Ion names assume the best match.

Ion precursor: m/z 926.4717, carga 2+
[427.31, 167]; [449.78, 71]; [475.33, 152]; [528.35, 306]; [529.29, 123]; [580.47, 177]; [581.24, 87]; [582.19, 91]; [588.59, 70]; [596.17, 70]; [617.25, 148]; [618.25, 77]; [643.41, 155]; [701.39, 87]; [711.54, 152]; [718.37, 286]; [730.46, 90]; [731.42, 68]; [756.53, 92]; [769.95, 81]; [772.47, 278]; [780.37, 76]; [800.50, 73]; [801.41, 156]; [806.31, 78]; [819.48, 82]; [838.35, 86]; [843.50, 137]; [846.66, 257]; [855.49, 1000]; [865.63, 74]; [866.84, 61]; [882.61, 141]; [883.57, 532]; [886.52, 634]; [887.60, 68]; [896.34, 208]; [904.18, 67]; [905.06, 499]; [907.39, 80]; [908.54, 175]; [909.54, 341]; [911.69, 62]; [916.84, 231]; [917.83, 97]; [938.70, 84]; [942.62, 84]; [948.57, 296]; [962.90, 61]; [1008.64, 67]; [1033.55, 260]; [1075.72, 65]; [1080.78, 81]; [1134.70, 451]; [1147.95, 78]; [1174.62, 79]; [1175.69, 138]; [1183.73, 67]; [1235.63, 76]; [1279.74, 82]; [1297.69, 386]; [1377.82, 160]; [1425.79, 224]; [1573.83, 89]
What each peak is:
475.33,y(4)
772.47,y(7) +PAE
886.52,y(8) +N
1033.55,y(9) +F
1134.70,y(10) +T
1297.69,y(11) +Y
1425.79,y(12) +Q
769.95,y(13)^2 +I
855.49,y(15)^2 +GN
427.31,b(4)
718.37,b(6) +QY
819.48,b(7) +T
1377.82,b(12)
1279.74,y(11)-H2O
846.66,y(15)-H2O^2
701.39,b(6)-NH3
801.41,b(7)-H2O
948.57,b(8)-H2O
1573.83,b(14)-H2O
887.60,y(8) iso1
First choice: [+43.0058]-VGNIQYTFNPAETINK
Assignment confidence: fairly high
Other possibilities: none
PTMs: carbamylation on the N-terminus
Precursor error: +6.8 ppm
Bond coverage: 9 of 15
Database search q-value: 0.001
Order taken from the database: G2-N3, P10-E12, T13-K16

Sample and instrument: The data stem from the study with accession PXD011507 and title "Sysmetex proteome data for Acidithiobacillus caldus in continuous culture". The sample is from Acidithiobacillus caldus. Conditions of this sample: strain: DSM 8584; genome: GCF_000175575.2; setting: axenic continuous culture, 38 °C; medium: Mackintosh basal salt medium with 5 mM potassium tetrathionate, pH 2.0. Proteolysis: trypsin. The measurements used LTQ Orbitrap Elite as the mass spectrometer and CID for fragmentation. The fragment scans are low resolution (about ±0.5 m/z).